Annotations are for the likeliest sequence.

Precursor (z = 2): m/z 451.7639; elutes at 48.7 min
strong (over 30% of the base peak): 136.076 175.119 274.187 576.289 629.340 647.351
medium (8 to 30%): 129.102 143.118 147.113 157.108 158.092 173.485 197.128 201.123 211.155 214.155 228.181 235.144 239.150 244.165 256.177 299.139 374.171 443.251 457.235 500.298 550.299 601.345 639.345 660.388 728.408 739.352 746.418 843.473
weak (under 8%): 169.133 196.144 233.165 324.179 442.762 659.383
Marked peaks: {"y(1)+ +R": 175.12, "y(2)+ +V": 274.19, "y(4)+ +FE": 550.30, "y(5)+ +P": 647.35, "y(5)++": 324.18, "y(6)+ +V": 746.42, "b(2)+ +RV": 256.18, "b(4)+ +PF": 500.30, "b(5)+ +E": 629.34, "b(6)+ +V": 728.41, "y(1)-H2O+": 157.11, "y(1)-NH3+": 158.09, "b(2)-NH3+": 239.15, "a(2)+": 228.18, "a(5)+": 601.35, "parent-H2O++": 442.76, "parent-NH3++": 443.25, "int VP-CO": 169.13, "int VP": 197.13, "int PFE": 374.17}
Hits:
#1 RVPFEVR - 0.99
PTMs: none
Formula: C41H67N13O10
Calculated mass: 901.5134 Da
Mass error: -0.2 ppm
Share of listed intensity explained: 59%
Backbone bonds with an ion: 6 of 6
Protein match: peptidylprolyl isomerase (CHLRE_03g189800v5, A8IRU6)
Species: Chlamydomonas reinhardtii
Neutral mass: 901.513 Da
Residues whose order the peaks leave open: none

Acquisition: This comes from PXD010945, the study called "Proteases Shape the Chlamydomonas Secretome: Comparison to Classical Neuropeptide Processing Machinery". Sample: Chlamydomonas reinhardtii. Recorded for this sample: material: soluble secretome of mating gametes; extract: SDS-PAGE gel slice, tryptic digest. The digest was prepared with trypsin. Mass spectrometer: Orbitrap Fusion.